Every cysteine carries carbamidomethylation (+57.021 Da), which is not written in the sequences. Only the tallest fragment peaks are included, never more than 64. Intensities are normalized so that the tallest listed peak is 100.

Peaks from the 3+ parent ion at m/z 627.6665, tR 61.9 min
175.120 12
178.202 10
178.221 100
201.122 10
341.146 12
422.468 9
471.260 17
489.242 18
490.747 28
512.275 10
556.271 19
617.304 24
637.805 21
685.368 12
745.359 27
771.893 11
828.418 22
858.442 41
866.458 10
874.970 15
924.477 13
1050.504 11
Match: DLK[GG]PENIVLQQGEQR - confident, 99%
Mods: a diglycine remnant of ubiquitin on K3 | Backbone bonds with an ion: 7 of 14 | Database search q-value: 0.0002 | Source protein: Inhibitor of nuclear factor kappa-B kinase subunit beta (IKBKB, O14920) | Location: 145-159 | Taxon: Homo sapiens
Ions assigned:
175.120 12 y1
178.202 10 ?
178.221 100 ?
201.122 10 a2
341.146 12 int(PEN)
422.468 9 ?
471.260 17 b3
489.242 18 y4
490.747 28 ?
512.275 10 b8++
556.271 19 ?
617.304 24 y5
637.805 21 ?
685.368 12 ?
745.359 27 y6
771.893 11 ?
828.418 22 ?
858.442 41 y7
866.458 10 ?
874.970 15 y14-NH3++
924.477 13 b7
1050.504 11 ?

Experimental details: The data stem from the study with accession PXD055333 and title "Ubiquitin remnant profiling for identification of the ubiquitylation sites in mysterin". The origin of the sample is Homo sapiens. Sample details: strain: HEK293T; material: cells; genotype: mysterin RING finger and RZ finger mutant (H4014N/H4509A) overexpression; extract: K-ε-GG ubiquitin remnant peptide enrichment. The protease here was trypsin. Fragmentation was carried out by HCD, with Orbitrap Fusion Lumos as the instrument.